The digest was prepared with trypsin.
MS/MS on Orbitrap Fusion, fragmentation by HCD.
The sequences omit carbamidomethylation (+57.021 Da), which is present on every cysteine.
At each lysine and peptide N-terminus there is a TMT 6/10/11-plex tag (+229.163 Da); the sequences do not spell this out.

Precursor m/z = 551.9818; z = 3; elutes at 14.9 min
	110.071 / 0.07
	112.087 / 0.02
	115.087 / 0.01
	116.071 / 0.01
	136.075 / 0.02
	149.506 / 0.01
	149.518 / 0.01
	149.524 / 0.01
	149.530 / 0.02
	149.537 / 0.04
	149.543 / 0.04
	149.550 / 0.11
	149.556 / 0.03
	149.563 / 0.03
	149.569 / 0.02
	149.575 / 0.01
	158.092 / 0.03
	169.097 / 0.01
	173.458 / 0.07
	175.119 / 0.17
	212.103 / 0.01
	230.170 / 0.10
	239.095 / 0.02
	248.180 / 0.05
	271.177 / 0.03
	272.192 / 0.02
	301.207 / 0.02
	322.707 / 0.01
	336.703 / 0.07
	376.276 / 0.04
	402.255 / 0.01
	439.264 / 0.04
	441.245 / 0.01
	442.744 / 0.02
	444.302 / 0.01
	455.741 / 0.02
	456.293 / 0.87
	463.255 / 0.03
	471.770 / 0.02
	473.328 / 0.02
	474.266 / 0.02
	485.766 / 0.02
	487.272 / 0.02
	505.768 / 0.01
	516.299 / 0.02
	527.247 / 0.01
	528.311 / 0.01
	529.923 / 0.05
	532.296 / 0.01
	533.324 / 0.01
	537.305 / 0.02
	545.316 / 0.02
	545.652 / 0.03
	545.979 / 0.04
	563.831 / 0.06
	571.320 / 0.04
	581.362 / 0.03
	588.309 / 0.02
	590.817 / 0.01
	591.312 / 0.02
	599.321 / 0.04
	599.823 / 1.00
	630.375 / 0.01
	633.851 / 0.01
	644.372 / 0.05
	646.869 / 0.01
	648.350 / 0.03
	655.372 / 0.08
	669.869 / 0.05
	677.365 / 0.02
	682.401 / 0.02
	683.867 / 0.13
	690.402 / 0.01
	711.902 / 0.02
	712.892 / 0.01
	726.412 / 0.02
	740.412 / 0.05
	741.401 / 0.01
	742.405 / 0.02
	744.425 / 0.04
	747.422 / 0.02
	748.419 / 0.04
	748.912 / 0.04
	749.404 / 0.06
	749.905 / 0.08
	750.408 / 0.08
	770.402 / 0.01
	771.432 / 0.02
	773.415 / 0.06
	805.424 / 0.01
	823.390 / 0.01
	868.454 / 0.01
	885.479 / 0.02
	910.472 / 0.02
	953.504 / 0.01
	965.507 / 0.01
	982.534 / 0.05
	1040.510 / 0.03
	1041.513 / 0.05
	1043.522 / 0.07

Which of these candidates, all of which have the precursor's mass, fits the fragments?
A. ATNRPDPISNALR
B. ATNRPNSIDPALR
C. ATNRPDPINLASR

B

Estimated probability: 99%
Ions assigned: 112.087 = imm(R-NH3); 158.092 = y1-NH3; 169.097 = PA internal; 175.119 = y1; 212.103 = PN internal; 230.170 = whole tag; 271.177 = y2-NH3; 301.207 = b1; 336.703 = b4^2; 402.255 = b2; 439.264 = y4-NH3; 456.293 = y4; 485.766 = b7^2; 516.299 = b3; 527.247 = PNSID internal; 545.979 = precursor-H2O^3; 571.320 = y5; 590.817 = b9-H2O^2; 591.312 = b9-NH3^2; 599.823 = b9^2; 648.350 = b10^2; 655.372 = b4-NH3; 677.365 = y12^2; 683.867 = b11^2; 740.412 = b12^2; 771.432 = y7; 868.454 = y8-NH3; 885.479 = y8; 953.504 = b7-NH3; 965.507 = y9-NH3; 982.534 = y9